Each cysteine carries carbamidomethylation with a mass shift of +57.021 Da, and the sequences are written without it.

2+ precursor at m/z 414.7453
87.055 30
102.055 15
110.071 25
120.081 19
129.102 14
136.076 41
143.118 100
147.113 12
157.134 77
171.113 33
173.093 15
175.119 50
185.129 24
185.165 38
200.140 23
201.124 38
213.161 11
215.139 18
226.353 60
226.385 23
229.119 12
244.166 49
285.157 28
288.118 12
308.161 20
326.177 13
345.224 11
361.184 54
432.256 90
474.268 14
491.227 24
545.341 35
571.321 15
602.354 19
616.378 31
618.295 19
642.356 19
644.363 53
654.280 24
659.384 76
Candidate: ALTADLPK - probable
Modifications: none
Elemental formula: C37H65N9O12
Monoisotopic mass: 827.4753 Da
Error: +0.9 ppm
Share of listed intensity explained: 18%
Cleavages seen: 3 of 7
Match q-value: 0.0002
Protein's organism: Homo sapiens
Residues whose order the peaks leave open: A1-L2, T3-L6
Marked peaks: {"y1": 147.113, "y2": 244.166, "y6": 644.363, "b2": 185.129, "y1-H2O": 129.102, "a2": 157.134}

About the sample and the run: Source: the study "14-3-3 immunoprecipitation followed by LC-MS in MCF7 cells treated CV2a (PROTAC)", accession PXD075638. Species: Homo sapiens. Recorded for this sample: strain: MCF7; material: cells; extract: pan-14-3-3 immunoprecipitation. Protein digestion was performed with trypsin. Mass spectrometer Orbitrap Exploris 480, fragmentation HCD.